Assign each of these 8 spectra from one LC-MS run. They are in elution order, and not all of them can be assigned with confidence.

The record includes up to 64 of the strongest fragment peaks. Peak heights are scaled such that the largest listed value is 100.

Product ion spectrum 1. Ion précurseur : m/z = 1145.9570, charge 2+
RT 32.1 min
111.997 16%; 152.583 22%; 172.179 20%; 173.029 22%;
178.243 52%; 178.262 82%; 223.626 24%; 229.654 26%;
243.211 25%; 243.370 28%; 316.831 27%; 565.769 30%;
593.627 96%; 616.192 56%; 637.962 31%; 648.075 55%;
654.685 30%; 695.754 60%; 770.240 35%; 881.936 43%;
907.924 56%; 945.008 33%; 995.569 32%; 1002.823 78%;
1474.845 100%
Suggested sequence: unidentified

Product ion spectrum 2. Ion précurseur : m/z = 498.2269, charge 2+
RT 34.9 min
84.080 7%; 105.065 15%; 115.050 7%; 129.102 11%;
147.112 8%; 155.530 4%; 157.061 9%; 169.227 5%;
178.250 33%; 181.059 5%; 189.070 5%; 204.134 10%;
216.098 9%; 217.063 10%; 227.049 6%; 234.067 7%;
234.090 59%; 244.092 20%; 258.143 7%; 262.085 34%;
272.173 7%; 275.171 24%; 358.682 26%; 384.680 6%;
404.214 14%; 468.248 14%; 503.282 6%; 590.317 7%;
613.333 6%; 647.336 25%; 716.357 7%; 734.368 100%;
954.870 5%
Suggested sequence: SC[+71.0371]SGSVEAGK [90%]
Assignments: 147.11 -> y(1)+ | 204.13 -> y(2)+ | 275.17 -> y(3)+ | 404.21 -> y(4)+ | 503.28 -> y(5)+ | 590.32 -> y(6)+ | 647.34 -> y(7)+ | 734.37 -> y(8)+ | 262.09 -> b(2)+ | 129.10 -> y(1)-H2O+ | 258.14 -> y(3)-NH3+ | 716.36 -> y(8)-H2O+ | 358.68 -> y(8)-H2O++ | 234.09 -> a(2)+ | 84.08 -> K-NH3 immonium

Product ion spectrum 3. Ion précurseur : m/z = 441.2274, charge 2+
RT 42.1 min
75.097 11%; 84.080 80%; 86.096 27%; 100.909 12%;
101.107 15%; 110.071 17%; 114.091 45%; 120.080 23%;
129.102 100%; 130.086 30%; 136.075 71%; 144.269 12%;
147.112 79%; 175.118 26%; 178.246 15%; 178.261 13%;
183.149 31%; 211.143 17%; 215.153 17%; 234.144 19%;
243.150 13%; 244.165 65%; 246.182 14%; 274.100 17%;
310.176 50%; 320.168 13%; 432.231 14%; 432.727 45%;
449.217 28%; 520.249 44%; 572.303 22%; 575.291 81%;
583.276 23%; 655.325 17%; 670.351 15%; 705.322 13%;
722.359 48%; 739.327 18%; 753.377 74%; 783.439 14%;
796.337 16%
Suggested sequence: unknown

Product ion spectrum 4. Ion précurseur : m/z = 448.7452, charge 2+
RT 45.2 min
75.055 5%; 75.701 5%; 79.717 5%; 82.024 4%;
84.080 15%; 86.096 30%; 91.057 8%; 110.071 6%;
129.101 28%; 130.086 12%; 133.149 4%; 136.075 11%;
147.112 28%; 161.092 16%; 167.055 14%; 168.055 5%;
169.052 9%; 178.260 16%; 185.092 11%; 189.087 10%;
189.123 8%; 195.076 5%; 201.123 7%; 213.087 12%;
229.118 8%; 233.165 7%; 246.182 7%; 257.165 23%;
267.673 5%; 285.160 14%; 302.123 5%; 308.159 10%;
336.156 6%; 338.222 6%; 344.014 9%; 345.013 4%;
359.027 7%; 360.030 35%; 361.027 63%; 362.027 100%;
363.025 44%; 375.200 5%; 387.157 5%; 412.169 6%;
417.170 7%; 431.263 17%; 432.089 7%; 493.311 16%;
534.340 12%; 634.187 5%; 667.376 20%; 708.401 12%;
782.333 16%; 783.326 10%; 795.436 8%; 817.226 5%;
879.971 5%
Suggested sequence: no reliable match

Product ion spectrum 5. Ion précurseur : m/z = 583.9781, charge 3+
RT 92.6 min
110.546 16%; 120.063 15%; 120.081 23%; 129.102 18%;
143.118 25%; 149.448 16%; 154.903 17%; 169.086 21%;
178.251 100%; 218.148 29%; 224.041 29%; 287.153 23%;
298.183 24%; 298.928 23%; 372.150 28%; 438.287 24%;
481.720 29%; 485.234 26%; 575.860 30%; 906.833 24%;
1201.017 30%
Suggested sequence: not identified

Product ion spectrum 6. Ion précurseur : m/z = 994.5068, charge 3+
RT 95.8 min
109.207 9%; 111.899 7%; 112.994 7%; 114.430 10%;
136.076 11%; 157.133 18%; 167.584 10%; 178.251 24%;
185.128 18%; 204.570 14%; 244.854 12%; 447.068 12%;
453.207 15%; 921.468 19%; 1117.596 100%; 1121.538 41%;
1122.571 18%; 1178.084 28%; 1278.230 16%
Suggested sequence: AISLNQLC[+71.0371]SDELSQYKPVYSPQLSAR [60%]
Assignments: 921.47 -> y(8)+ | 1117.60 -> y(10)+ | 1121.54 -> y(19)++ | 1178.08 -> y(20)++ | 185.13 -> b(2)+ | 157.13 -> a(2)+ | 136.08 -> Y immonium

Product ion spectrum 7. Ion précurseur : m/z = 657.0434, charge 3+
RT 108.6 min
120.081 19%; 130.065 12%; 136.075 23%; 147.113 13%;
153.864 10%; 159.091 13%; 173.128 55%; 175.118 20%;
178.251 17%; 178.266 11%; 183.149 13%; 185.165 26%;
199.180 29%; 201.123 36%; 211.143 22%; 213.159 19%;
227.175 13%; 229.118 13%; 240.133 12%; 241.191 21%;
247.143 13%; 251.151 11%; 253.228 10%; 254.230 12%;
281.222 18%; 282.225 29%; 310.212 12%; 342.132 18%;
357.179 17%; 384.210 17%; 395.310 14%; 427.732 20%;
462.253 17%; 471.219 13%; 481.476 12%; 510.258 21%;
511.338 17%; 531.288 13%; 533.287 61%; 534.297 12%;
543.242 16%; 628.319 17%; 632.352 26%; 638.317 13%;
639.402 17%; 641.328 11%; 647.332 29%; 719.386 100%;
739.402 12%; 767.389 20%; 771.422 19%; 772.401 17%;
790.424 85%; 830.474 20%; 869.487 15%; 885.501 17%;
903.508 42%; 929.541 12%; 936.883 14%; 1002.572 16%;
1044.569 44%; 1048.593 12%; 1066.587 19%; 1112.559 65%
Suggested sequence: LIQSDSIPLVLASVAC[+71.0371]IR [90%]
Assignments: 175.12 -> y(1)+ | 462.25 -> y(3)+ | 533.29 -> y(4)+ | 632.35 -> y(5)+ | 719.39 -> y(6)+ | 790.42 -> y(7)+ | 903.51 -> y(8)+ | 1002.57 -> y(9)+ | 227.18 -> b(2)+ | 885.50 -> y(8)-H2O+ | 739.40 -> b(7)-H2O+ | 1048.59 -> b(10)-H2O+ | 199.18 -> a(2)+ | 310.21 -> int PLV

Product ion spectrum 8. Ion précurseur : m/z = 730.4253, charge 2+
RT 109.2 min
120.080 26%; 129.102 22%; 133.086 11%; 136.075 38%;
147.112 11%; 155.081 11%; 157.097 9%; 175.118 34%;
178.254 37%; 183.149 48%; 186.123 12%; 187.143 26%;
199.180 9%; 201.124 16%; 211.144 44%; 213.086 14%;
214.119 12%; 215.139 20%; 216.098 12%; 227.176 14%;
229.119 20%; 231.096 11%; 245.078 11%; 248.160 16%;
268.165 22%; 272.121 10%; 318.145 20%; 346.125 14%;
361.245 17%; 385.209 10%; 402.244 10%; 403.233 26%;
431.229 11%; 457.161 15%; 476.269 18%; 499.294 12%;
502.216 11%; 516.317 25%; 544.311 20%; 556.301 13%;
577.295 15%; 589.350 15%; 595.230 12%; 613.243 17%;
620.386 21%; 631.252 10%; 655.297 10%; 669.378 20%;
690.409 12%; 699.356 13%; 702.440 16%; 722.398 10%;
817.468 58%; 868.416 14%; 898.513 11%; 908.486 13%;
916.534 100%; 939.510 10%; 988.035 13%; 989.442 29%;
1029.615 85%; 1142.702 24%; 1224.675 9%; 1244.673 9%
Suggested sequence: YGPLLVDIIDITK [99%]
Theoretical neutral mass: 1458.8334 Da
Assignments: 147.11 -> y(1)+ | 248.16 -> y(2)+ | 361.25 -> y(3)+ | 476.27 -> y(4)+ | 589.35 -> y(5)+ | 702.44 -> y(6)+ | 817.47 -> y(7)+ | 916.53 -> y(8)+ | 1029.62 -> y(9)+ | 1142.70 -> y(10)+ | 620.39 -> y(11)++ | 318.15 -> b(3)+ | 431.23 -> b(4)+ | 544.31 -> b(5)+ | 129.10 -> y(1)-H2O+ | 898.51 -> y(8)-H2O+ | 403.23 -> a(4)+ | 516.32 -> a(5)+ | 268.17 -> int GPL | 136.08 -> Y immonium

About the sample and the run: Recorded for this sample: organism: Saccharomyces cerevisiae. Peptides were produced with trypsin as the protease. Peptide fragmentation: HCD.